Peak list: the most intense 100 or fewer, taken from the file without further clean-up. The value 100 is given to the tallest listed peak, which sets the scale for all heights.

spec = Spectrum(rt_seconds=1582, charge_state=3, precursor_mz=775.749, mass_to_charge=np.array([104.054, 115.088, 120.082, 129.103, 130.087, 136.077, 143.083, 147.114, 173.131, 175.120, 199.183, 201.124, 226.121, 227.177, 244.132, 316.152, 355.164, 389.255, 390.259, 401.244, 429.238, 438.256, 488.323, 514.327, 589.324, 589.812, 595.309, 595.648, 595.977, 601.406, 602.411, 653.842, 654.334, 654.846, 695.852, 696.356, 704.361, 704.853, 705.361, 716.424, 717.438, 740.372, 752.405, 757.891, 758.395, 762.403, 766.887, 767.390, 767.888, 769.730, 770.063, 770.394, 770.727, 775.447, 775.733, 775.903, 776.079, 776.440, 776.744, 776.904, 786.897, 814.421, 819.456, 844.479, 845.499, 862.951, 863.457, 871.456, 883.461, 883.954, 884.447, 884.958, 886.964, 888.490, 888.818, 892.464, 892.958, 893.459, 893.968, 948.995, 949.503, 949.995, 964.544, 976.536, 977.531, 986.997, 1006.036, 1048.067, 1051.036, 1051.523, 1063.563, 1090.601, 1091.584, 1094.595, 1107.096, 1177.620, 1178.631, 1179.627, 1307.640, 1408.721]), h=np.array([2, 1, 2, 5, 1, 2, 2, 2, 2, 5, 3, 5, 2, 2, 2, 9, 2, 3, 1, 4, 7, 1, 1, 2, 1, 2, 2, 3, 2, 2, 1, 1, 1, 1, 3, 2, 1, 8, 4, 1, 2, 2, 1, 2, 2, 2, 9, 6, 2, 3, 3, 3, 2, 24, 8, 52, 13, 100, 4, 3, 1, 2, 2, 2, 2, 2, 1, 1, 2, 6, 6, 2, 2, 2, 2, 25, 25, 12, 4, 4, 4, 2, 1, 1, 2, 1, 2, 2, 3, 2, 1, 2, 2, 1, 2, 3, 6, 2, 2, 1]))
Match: LSDLLPYPMIVREEGSGHRR
Confidence: 90%
Not ruled out: none close
Mods: none; Molecular formula: C101H165N31O30S; Theoretical neutral mass: 2324.2059 Da; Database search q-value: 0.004; Protein: Transcription regulator HTH, LysR (DEACI_1906, A0A8S0WFQ0); Position in protein: 182-201; Protein's organism: Acididesulfobacillus acetoxydans; Neutral mass: 2324.225 Da
Peaks accounted for: 104.054 = Imm-M | 136.077 = Imm-Y | 173.131 = a2 | 175.120 = y1 | 201.124 = b2 | 316.152 = b3 | 401.244 = a4 | 429.238 = b4 | 595.309 = y5-17 | 762.403 = y13^2 | 883.461 = y15-18^2 | 883.954 = y15-17^2 | 892.464 = y15^2 | 892.958 = y15^2 M+1 | 893.459 = y15^2 M+2 | 893.968 = y15^2 M+3 | 948.995 = y16^2 | 949.503 = y16^2 M+1 | 1408.721 = y12-18

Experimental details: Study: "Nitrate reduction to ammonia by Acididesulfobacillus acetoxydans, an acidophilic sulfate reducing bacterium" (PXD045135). Organism(s): Acididesulfobacillus acetoxydans. Recorded for this sample: strain: DSM 29876; material: cells; medium: anoxic basal medium with glycerol and yeast extract; time: mid-exponential phase; treatment: nitrate as electron acceptor (20 mM nitrate). Digestion protease: trypsin. The measurements used Orbitrap Exploris 480 as the mass spectrometer and HCD for fragmentation.